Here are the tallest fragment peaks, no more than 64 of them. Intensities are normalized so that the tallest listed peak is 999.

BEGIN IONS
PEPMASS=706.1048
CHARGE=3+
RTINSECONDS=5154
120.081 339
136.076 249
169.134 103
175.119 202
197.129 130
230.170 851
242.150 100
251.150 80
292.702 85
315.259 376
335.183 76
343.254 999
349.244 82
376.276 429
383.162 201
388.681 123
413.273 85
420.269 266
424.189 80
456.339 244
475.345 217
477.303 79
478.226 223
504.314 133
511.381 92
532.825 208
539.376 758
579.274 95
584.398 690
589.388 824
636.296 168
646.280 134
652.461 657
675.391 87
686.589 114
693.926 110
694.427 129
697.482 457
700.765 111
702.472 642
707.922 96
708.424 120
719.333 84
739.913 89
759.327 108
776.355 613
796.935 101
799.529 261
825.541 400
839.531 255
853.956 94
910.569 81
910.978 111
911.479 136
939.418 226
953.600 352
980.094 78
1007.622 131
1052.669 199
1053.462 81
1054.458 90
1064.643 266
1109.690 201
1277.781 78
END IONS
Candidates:
1) (tmt)-IIQIQQVGPAHLNVK(tmt)	99%
Modified residues: a TMT 6/10/11-plex tag on the N-terminus and a TMT 6/10/11-plex tag on K15 | Elemental formula: C91[13C]8H168N24[15N]2O24 | Share of listed intensity explained: 57% | Cleavages seen: 14 of 14 | Taxon: Drosophila melanogaster | Order not shown by the fragments: none
Assignments: 343.254 [b1+]; 230.170 [intact tag]; 589.388 [y3+]; 584.398 [b3+]; 702.472 [y4+]; 697.482 [b4+]; 376.276 [y1+]; 825.541 [b5+]; 315.259 [a1+]; 953.600 [b6+]; 1064.643 [y8+]; 420.269 [y5++]; 839.531 [y5+]; 456.339 [b2+]; 475.345 [y2+]; 532.825 [y8++]; 1109.690 [b8+]; 1052.669 [b7+]; 504.314 [y7++]; 1007.622 [y7+]; 708.424 [b11++ isotope]; 242.150 [internal IQ]; 707.922 [b11++]; 910.569 [y6+]; 251.150 [internal HL]; 1277.781 [b10+]

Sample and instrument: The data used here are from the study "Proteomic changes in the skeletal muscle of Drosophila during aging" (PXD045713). Sample species: Drosophila melanogaster. Sample details: run type: fraction series; strain: w1118; material: thorax (skeletal muscle), male; mixed conditions: age 1 week and 8 weeks; fraction: 12. Protein cleavage by trypsin. Spectra were acquired by HCD fragmentation; the instrument was Orbitrap Fusion.